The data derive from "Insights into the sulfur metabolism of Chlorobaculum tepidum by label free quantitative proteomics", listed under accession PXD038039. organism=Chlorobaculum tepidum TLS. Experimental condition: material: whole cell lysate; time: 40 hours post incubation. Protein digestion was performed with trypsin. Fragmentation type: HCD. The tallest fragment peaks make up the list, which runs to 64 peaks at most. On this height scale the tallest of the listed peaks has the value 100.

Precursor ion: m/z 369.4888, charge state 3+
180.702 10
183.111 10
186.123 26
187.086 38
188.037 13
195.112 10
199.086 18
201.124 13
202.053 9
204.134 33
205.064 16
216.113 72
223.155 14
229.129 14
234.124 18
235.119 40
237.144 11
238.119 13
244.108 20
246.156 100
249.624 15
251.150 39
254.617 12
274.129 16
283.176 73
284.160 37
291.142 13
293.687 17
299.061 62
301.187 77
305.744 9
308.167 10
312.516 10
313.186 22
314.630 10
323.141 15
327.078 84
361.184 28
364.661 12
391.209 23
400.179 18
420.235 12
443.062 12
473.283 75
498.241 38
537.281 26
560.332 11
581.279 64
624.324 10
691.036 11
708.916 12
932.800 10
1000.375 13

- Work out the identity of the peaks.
  246.156: y2
361.184: y3
498.241: y4
249.624: y4^2
323.141: y5^2
244.108: b2
229.129: y2-NH3
581.279: y5-CH4SO
291.142: y5-CH4SO^2
314.630: y5-NH3^2
216.113: a2

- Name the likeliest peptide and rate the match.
  GWAM(+15.99)M(+15.99)HDAR (99%)

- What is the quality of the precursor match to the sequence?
  m/z calculated: 369.4884. Resulting error: +1.1 ppm.

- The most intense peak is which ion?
  The m/z 246.156 peak is y2, meaning the last 2 residues (AR), charge 1+.

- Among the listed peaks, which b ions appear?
  b2.